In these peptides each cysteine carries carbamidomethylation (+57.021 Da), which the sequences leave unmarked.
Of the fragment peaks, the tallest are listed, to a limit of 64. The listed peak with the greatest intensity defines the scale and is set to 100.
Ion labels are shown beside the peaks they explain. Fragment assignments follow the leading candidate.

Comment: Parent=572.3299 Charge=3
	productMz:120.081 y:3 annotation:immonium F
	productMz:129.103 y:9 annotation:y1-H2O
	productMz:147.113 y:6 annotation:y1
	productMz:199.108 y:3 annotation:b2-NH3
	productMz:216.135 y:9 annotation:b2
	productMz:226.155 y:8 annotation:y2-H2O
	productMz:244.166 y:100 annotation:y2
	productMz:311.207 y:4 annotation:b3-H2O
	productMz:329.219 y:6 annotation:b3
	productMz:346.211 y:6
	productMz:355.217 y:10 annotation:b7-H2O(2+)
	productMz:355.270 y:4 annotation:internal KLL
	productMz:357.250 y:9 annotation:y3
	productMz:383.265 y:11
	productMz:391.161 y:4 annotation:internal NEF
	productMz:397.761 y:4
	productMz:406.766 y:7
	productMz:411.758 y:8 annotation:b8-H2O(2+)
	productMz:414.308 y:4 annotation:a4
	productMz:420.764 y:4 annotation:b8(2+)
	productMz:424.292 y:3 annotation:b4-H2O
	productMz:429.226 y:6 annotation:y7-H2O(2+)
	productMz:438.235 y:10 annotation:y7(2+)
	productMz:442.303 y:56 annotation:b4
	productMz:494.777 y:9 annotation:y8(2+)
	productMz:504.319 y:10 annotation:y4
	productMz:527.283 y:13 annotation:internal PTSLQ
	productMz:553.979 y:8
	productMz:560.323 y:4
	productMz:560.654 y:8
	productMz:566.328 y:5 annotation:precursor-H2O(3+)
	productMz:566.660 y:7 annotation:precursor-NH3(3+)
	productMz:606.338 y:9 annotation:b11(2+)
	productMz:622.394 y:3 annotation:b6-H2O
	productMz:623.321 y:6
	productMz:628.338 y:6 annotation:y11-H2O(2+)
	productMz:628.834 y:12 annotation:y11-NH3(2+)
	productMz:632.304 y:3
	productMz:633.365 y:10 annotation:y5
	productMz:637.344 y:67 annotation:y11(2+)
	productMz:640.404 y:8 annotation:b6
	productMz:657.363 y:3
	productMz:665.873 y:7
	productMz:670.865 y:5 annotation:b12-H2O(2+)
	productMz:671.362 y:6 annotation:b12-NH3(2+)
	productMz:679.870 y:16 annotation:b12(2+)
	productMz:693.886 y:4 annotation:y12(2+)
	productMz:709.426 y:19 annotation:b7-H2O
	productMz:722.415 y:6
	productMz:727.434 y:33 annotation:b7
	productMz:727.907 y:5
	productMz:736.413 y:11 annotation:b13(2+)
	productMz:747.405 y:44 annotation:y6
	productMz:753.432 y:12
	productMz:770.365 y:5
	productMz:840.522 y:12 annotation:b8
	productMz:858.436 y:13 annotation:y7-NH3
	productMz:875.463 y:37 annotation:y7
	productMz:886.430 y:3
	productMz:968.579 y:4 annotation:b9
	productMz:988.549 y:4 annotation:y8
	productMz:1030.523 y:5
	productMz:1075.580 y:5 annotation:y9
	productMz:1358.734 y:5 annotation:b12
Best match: SKLLPTSLQNEFIPK
Assignment confidence: very strong
Molecular formula: C79H131N19O23 | Mass error: +0.8 ppm | Share of listed intensity explained: 86% | Cleavages seen: 12 of 14

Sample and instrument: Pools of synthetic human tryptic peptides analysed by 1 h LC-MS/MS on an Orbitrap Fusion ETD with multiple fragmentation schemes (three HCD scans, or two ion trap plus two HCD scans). Sample conditions: run type: standard. Fragmentation | HCD. These are synthetic peptides, not a digest.